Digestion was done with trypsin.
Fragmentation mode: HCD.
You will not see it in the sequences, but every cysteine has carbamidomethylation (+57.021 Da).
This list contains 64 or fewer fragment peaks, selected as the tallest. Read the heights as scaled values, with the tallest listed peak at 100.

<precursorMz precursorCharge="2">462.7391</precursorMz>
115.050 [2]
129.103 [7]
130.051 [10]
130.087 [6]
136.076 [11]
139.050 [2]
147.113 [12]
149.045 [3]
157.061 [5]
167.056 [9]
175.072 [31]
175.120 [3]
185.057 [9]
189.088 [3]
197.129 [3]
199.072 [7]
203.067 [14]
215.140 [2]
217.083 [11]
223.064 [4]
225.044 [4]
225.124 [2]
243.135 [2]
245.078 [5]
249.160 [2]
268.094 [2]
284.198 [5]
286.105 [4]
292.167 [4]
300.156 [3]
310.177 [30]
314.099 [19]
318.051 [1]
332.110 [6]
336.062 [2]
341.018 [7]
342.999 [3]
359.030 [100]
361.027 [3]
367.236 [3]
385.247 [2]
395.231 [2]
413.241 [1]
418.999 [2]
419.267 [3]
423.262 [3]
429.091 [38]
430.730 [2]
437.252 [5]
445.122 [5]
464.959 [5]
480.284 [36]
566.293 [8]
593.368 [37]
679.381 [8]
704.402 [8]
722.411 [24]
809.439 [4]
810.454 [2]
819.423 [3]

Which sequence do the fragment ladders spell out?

The precursor at m/z 462.7391, charge 2+, has a neutral mass of 923.464 Da.

y series from the C-terminal end, starting value H2O + H+ (19.018):
y1 147.113: +128.095 = K
y2 310.177: +163.064 = Y
y3 423.262: +113.085 = L/I
y4 480.284: +57.022 = G
y5 593.368: +113.084 = L/I
y6 722.411: +129.043 = E
y7 809.439: +87.028 = S
Taking the last y ion from MH+ leaves 115.03 = D

b ladder, read from the N-terminal end, beginning with a proton (1.007):
b2 203.067: +202.060 = perhaps A + M, or D + S (order unknown)
b3 332.110: +129.043 = E

The peptide assignment is DSELGLYK, for which the calculated mass is 923.460 Da. The masses do not tell L from I, so that choice is not read from the ladders.

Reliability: high
Identified fragments: 129.103: y1-H2O; 130.087: y1-NH3; 136.076: Y immonium; 147.113: y1; 175.072: a2; 185.057: b2-H2O; 189.088: internal SE-CO; 199.072: internal SE-H2O; 203.067: b2; 215.140: internal EL-CO; 217.083: internal SE; 225.124: internal EL-H2O; 243.135: internal EL; 284.198: internal LGL; 292.167: y2-H2O; 300.156: internal ELG; 310.177: y2; 314.099: b3-H2O; 332.110: b3; 413.241: internal ELGL; 423.262: y3; 480.284: y4; 593.368: y5; 704.402: y6-H2O; 722.411: y6; 809.439: y7